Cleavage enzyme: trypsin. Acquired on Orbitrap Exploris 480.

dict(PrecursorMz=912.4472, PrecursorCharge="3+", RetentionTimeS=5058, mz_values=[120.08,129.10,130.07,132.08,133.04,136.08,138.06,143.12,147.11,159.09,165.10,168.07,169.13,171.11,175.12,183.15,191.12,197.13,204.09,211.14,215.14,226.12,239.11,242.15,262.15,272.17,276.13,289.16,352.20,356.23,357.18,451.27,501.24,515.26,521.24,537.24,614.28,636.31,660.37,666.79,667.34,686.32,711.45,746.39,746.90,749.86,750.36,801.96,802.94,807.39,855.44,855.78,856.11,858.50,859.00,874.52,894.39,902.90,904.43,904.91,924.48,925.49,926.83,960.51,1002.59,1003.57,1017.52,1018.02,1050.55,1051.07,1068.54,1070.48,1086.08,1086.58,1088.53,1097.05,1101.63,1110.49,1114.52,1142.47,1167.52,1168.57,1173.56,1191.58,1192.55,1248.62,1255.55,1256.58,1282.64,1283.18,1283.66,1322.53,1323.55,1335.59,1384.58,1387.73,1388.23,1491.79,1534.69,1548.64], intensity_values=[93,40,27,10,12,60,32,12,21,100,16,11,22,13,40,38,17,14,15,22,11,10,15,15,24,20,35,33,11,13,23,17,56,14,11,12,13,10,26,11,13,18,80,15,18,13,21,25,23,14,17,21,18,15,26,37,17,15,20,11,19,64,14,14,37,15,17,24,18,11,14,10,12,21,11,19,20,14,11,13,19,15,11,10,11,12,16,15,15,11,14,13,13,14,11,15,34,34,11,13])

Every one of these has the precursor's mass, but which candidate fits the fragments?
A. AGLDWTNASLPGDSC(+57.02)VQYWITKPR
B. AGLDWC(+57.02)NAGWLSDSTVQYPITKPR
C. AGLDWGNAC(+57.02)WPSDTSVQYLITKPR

The answer is AGLDWC(+57.02)NAGWLSDSTVQYPITKPR, option B. Ion types: b and y; matched: 5 for A, 14 for B and 7 for C.

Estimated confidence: very high
Fragment annotation:
175.12: y1
272.17: y2
711.45: y6
356.23: y6++
874.52: y7
1002.59: y8
1101.63: y9
1491.79: y13
746.39: y13++
802.94: y14++
924.48: y16++
1097.05: y19++
242.15: b3
357.18: b4
1387.73: y12-NH3
1088.53: y19-NH3++
133.04: C(cam) immonium
136.08: Y immonium
159.09: W immonium
746.90: y13++ 13C